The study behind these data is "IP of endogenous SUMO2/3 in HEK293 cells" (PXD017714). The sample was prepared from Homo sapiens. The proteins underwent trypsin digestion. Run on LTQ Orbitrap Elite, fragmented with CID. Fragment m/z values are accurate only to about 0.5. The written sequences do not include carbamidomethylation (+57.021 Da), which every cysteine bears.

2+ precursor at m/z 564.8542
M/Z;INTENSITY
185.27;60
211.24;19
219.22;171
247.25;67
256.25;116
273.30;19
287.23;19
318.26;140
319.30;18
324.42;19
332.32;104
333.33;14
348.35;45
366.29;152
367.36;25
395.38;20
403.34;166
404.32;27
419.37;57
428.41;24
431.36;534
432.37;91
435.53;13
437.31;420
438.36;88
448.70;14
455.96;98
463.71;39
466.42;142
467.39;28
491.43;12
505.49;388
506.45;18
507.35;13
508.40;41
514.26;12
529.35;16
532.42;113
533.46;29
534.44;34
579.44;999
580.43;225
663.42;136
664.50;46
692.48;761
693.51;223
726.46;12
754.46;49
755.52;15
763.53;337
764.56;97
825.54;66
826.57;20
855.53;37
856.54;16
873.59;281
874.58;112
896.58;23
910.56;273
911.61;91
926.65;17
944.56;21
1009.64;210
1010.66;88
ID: ALAPLLLAFVT
Match confidence: 0.99
Lower-ranked matches: n/a
Mods: none
Elemental formula: C56H93N11O13
Calculated mass: 1127.6954 Da
Matched intensity: 71%
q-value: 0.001
Source protein: Ran GTPase-activating protein 1 (RANGAP1, P46060)
Peptide ends: one end was not made by the enzyme
Interpreted peaks: 185.27 = b2 | 219.22 = y2 | 256.25 = b3 | 348.35 = y3-18 | 366.29 = y3 | 367.36 = y3 M+1 | 419.37 = y4-18 | 437.31 = y4 | 438.36 = y4 M+1 | 466.42 = b5 | 467.39 = b5 M+1 | 532.42 = y5-18 | 533.46 = y5-18 M+1 | 579.44 = b6 | 580.43 = b6 M+1 | 663.42 = y6 | 692.48 = b7 | 693.51 = b7 M+1 | 763.53 = b8 | 764.56 = b8 M+1 | 855.53 = y8-18 | 856.54 = y8-18 M+1 | 873.59 = y8 | 874.58 = y8 M+1 | 910.56 = b9 | 911.61 = b9 M+1 | 944.56 = y9 | 1009.64 = b10 | 1010.66 = b10 M+1